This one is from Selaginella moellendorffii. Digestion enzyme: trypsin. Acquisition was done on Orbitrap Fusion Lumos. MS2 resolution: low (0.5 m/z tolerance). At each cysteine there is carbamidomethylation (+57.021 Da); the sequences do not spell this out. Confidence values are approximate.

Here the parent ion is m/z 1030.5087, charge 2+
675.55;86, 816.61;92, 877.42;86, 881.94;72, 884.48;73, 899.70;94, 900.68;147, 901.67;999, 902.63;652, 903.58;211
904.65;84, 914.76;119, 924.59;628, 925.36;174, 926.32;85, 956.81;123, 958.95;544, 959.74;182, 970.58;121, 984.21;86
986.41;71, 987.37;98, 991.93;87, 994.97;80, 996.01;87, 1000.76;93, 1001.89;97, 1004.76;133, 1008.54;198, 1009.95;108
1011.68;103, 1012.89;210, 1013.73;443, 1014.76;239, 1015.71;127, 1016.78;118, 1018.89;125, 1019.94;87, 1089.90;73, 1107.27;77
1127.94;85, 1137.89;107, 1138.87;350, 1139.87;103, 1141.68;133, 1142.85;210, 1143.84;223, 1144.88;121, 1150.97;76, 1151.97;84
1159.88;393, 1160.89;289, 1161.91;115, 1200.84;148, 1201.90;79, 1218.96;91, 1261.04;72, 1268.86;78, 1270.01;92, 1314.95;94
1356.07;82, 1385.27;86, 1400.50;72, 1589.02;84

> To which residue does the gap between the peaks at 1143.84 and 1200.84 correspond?
The residue matching the gap of 57.00 is glycine (G), residue mass 57.02.

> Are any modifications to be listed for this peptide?
No, there is none to report.

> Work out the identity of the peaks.
mz,ion
675.55,b6 or y5
884.48,y7-NH3
899.70,b9-H2O
900.68,y16++ or b9-NH3
901.67,y7
902.63,y7 iso1
1014.76,y8
1015.71,y8 iso1
1141.68,b11-H2O
1143.84,y9
1144.88,y9 iso1
1159.88,b11
1160.89,b11 iso1
1200.84,y10
1201.90,y10 iso1
1314.95,y11

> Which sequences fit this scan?
FLGLEDANGEIPENSLWR [99%]

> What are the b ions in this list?
b11.

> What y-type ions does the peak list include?
y7, y8, y9, y10 and y11.

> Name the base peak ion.
The ion at m/z 901.67 is y7, corresponding to the last 7 residues (PENSLWR), charge 1+.